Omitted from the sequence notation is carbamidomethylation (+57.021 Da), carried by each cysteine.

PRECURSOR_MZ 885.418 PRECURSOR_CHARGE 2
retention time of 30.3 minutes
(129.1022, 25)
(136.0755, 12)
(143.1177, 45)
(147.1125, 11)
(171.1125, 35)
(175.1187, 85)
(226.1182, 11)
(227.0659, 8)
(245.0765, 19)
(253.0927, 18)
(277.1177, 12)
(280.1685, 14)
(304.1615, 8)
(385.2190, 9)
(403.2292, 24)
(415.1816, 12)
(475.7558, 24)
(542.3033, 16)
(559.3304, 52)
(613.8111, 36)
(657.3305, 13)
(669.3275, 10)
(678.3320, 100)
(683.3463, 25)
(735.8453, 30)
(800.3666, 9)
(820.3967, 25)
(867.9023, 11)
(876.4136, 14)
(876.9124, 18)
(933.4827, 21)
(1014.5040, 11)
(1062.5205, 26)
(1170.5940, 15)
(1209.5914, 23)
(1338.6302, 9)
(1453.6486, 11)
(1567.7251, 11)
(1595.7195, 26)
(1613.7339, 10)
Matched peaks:
m/z 136.0755: imm. Y
m/z 143.1177: a2
m/z 171.1125: b2
m/z 175.1187: y1
m/z 227.0659: int(ED-H2O)
m/z 245.0765: int(ED)
m/z 277.1177: int(EF)
m/z 304.1615: y2
m/z 385.2190: y3-H2O
m/z 403.2292: y3
m/z 415.1816: b4
m/z 475.7558: y7^2
m/z 542.3033: y4-NH3
m/z 559.3304: y4
m/z 613.8111: y9^2
m/z 657.3305: y5-NH3
m/z 669.3275: y10-H2O^2
m/z 678.3320: y10^2
m/z 735.8453: y11^2
m/z 800.3666: y12^2
m/z 820.3967: y6-NH3
m/z 876.4136: prec-H2O^2
m/z 876.9124: prec-NH3^2
m/z 933.4827: y7-NH3
m/z 1062.5205: y8-NH3
m/z 1209.5914: y9-NH3
m/z 1338.6302: y10-NH3
m/z 1453.6486: y11-NH3
m/z 1567.7251: a13
m/z 1595.7195: b13
What it could be:
1. GLEDEFELYDRVER, 0.99
Modified residues: none; Theoretical neutral mass: 1768.8268 Da; Matched intensity: 83%; Bond coverage: 9 of 13; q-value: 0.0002; Measured neutral mass: 1768.821 Da; Stretches of unproven order: G1-L2, F6-E7, L8-D10

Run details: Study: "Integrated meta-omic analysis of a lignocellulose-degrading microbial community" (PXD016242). Sample details: organism: SEM1b microbial consortium (Ruminiclostridium thermocellum, Coprothermobacter proteolyticus, Methanothermobacter thermautotrophicus and others); material: cells from culture; medium: spruce cellulose medium; time: 13 h. Proteins were cut into peptides with trypsin. Fragmentation: HCD; instrument: Q Exactive.